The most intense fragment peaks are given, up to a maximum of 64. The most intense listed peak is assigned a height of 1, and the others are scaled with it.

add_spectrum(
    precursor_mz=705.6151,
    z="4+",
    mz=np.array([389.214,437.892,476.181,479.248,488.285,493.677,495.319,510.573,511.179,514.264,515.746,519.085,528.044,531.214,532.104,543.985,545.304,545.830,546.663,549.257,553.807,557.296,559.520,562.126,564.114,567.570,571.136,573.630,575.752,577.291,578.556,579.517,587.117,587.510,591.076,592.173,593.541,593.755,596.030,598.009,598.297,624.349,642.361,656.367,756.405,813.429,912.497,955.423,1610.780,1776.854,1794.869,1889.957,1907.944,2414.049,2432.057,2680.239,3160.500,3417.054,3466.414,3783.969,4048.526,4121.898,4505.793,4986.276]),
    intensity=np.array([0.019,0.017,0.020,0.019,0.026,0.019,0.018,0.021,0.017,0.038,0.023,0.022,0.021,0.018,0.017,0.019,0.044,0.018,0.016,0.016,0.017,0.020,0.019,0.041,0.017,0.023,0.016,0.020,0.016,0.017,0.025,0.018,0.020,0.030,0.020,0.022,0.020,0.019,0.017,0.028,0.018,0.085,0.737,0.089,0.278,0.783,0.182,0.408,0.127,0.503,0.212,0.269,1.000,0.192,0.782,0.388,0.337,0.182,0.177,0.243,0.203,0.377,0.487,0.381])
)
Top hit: AKELDVPLSFHEEDPSLVGNPGVNAGK (fairly high)
Modified residues: none; Cleavages seen: 11 of 26; Taxon: Clostridioides difficile; Precursor neutral mass: 2818.431 Da
Fragment assignments:
m/z 389.214: y4+
m/z 488.285: y5+
m/z 511.179: HEED internal
m/z 545.304: y6+
m/z 557.296: b5+
m/z 642.361: y7+
m/z 656.367: b6+
m/z 756.405: y8+
m/z 813.429: y9+
m/z 912.497: y10+
m/z 1610.780: b14+
m/z 1776.854: b16-H2O+
m/z 1794.869: b16+
m/z 1889.957: b17-H2O+
m/z 1907.944: b17+

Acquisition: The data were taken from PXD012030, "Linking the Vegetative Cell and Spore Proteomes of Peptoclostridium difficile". Organism of origin: Clostridioides difficile 630. The study compares the proteomes of Peptoclostridium difficile vegetative cells and spores. 15N-labelled vegetative cells are mixed with unlabelled spores for relative quantification of proteins shared or specific to each cell form. Sample conditions: strain: 630; method: 15N metabolic labelling; ZIC-HILIC fractionation; nanoLC FT-ICR MS/MS. Digestion was done with trypsin.